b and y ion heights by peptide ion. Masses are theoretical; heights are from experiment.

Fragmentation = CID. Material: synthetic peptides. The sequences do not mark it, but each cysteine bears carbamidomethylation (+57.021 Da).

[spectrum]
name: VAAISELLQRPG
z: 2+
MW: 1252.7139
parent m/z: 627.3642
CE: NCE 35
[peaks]
242.150[0.02] <b3>
329.193[0.13] <y3>
342.214[0.01] <y6++>
355.234[0.02] <b4>
442.266[0.01] <b5>
450.251[0.01] <y8++>
457.252[0.10] <y4>
506.793[0.01] <y9++>
541.322[1.00] <b10++>
570.336[0.08] <y5>
571.309[0.04] <b6>
577.830[0.01] <y11++>
589.848[0.03] <b11++>
683.420[0.03] <y6>
684.393[0.08] <b7>
797.477[0.09] <b8>
812.462[0.03] <y7>
899.495[0.07] <y8>
925.535[0.13] <b9>
1012.579[0.01] <y9>
1081.636[0.52] <b10>
1083.616[0.03] <y10>
1154.653[0.01] <y11>

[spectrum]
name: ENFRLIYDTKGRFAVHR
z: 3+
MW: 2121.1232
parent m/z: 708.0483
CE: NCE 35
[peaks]
244.093[0.01] <b2>
274.135[0.01] <b4++>
312.178[0.01] <y2>
315.180[0.01] <y5++>
387.219[0.01] <b6++>
391.161[0.01] <b3>
393.230[0.01] <y6++>
411.246[0.01] <y3>
421.741[0.04] <y7++>
482.283[0.03] <y4>
485.788[0.04] <y8++>
526.264[0.01] <b8++>
536.312[1.00] <y9++>
547.262[0.04] <b4>
593.826[0.02] <y10++>
629.352[0.11] <y5>
640.835[0.04] <b10++>
660.346[0.05] <b5>
669.346[0.02] <b11++>
675.357[0.11] <y11++>
731.899[0.10] <y12++>
747.397[0.07] <b12++>
773.430[0.03] <b6>
785.453[0.02] <y6>
788.441[0.18] <y13++>
820.931[0.01] <b13++>
842.474[0.03] <y7>
856.449[0.03] <b14++>
866.492[0.01] <y14++>
905.984[0.11] <b15++>
936.494[0.03] <b7>
940.026[0.01] <y15++>
970.569[0.01] <y8>
974.513[0.64] <b16++>
1051.521[0.70] <b8>
1071.617[0.01] <y9>
1152.568[0.02] <b9>
1186.644[0.01] <y10>
1280.663[0.01] <b10>
1337.685[0.01] <b11>
1493.786[0.01] <b12>

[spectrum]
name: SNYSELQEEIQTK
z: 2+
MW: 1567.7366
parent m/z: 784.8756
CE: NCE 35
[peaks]
248.160[0.15] <y2>
365.146[0.23] <b3>
376.219[0.41] <y3>
438.227[0.01] <y7++>
452.178[0.09] <b4>
489.303[0.57] <y4>
559.290[0.01] <y9++>
581.220[0.18] <b5>
602.806[0.03] <y10++>
618.346[0.61] <y5>
684.338[0.88] <y11++>
694.304[0.41] <b6>
741.360[0.03] <y12++>
747.388[0.95] <y6>
822.363[0.28] <b7>
875.447[1.00] <y7>
951.405[0.30] <b8>
988.531[0.87] <y8>
1080.448[0.39] <b9>
1117.573[0.40] <y9>
1193.532[0.71] <b10>
1204.606[0.84] <y10>
1321.591[0.43] <b11>
1367.669[0.16] <y11>
1422.638[0.19] <b12>